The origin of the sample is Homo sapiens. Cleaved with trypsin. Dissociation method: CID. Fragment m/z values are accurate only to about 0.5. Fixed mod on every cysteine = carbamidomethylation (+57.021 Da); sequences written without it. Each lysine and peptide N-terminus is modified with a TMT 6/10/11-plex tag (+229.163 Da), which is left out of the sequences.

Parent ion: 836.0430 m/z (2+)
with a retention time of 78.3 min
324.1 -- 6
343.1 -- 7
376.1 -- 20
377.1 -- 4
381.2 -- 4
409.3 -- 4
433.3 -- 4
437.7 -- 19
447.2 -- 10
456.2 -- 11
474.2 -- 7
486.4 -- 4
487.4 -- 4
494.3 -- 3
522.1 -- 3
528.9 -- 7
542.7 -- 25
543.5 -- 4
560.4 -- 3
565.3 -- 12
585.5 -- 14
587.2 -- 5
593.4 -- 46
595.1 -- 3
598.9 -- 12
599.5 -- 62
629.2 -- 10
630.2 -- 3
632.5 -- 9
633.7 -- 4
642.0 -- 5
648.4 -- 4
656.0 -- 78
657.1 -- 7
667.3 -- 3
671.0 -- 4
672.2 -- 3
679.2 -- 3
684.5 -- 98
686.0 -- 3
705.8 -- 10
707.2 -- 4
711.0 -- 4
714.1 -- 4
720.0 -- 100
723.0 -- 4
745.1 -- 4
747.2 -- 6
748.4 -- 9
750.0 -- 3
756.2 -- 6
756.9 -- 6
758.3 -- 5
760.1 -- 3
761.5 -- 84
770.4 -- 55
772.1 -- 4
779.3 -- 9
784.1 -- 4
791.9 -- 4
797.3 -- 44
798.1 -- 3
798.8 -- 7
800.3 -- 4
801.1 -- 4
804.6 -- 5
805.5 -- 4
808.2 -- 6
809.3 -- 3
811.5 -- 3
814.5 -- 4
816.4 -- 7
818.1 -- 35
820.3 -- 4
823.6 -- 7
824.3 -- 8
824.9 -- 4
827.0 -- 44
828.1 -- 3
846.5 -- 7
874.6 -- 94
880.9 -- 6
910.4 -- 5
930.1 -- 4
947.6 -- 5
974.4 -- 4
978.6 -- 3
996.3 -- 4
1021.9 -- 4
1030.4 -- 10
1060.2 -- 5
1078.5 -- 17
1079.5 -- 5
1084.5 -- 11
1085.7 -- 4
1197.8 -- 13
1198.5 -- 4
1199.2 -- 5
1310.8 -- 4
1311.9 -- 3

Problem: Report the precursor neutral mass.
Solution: 1670.071 Da, found by subtracting 1.00728 from the m/z and multiplying the difference by 2.

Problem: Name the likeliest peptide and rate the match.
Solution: LLHPALPLLLGATL [almost certain, 99%]

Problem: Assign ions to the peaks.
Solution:
mz,ion
474.2,y5
587.2,y6
797.3,y8
1078.5,y11
456.2,b2
593.4,b3
761.5,b5
874.6,b6
1084.5,b8
542.7,b8++
1197.8,b9
684.5,b11++
720.0,b12++
770.4,b13++
565.3,a3
846.5,a6
599.5,b9++ or y12-H2O++
656.0,b10++ or y13-H2O++
827.0,precursor-H2O++
1079.5,y11 M+1
1085.7,b8 M+1

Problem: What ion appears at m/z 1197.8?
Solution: You are looking at b9 at m/z 1197.8, which corresponds to the first 9 residues (LLHPALPLL), charge 1+.